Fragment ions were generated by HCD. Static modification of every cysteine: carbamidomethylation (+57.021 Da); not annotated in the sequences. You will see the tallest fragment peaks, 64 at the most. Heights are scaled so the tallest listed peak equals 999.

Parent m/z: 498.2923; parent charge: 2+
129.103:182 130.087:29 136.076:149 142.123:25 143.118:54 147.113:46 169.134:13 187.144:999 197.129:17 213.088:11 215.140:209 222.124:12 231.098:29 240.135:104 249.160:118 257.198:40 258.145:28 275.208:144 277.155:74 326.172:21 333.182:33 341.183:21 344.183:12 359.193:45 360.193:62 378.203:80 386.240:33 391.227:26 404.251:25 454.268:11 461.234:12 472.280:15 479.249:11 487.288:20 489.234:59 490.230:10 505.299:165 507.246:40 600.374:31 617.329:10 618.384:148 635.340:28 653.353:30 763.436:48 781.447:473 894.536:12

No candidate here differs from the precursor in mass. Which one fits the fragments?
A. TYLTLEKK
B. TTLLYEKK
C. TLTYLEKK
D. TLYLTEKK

Pick D, TLYLTEKK. In terms of matched b and y ions, the counts are 7 for A, 4 for B, 8 for C and 10 for D.

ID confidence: high, 99%
What each peak is: 129.10 -> y1-H2O, 130.09 -> y1-NH3, 136.08 -> imm(Y), 147.11 -> y1, 187.14 -> a2, 197.13 -> b2-H2O, 213.09 -> int. TE-H2O, 215.14 -> b2, 231.10 -> int. TE, 240.14 -> int. EK-H2O, 249.16 -> int. LY-CO, 257.20 -> y2-H2O, 258.15 -> int. EK, 275.21 -> y2, 277.16 -> int. LY, 326.17 -> int. LTE-H2O, 341.18 -> int. TEK-H2O, 344.18 -> int. LTE, 359.19 -> int. TEK, 360.19 -> b3-H2O, 378.20 -> b3, 386.24 -> y3-H2O, 391.23 -> y6²⁺, 404.25 -> y3, 472.28 -> int. LTEK, 487.29 -> y4-H2O, 505.30 -> y4, 507.25 -> int. YLTE, 600.37 -> y5-H2O, 618.38 -> y5, 763.44 -> y6-H2O, 781.45 -> y6, 894.54 -> y7